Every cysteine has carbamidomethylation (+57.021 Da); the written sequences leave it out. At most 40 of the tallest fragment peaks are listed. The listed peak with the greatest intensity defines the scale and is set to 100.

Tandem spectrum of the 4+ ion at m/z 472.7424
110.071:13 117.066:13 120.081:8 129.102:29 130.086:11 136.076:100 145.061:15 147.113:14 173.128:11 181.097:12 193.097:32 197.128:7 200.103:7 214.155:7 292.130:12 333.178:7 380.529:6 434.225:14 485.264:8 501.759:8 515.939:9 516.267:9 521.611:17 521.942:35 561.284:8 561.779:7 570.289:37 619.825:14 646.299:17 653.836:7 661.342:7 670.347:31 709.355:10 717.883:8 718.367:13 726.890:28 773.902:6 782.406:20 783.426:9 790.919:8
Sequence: SGYQLTVHQRFHTGEK, probability 0.99
PTMs: none
Calculated monoisotopic mass: 1886.9387 Da
Bonds covered: 10 of 15
Measured neutral mass: 1886.940 Da
Order not fixed by the main ion series: S1-G2, Q9-H12, G14-E15
Explained peaks:
Imm-H 110.07
a2 117.07
Imm-F 120.08
y1-H2O 129.10
y1-NH3 130.09
Imm-Y 136.08
b2 145.06
y1 147.11
YQ internal 292.13
y3 333.18
y9 3+ 380.53
y4 434.23
y8 2+ 501.76
y9-H2O 2+ 561.28
y9-NH3 2+ 561.78
y9 2+ 570.29
y10 2+ 619.83
y11-H2O 2+ 661.34
y11 2+ 670.35
y12-H2O 2+ 717.88
y12 2+ 726.89
y13-NH3 2+ 782.41
y13 2+ 790.92

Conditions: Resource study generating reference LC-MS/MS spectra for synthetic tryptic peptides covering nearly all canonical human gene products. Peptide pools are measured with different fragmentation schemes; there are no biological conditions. Sample details: run type: standard. The spectra were recorded with HCD fragmentation. Material: synthetic peptides.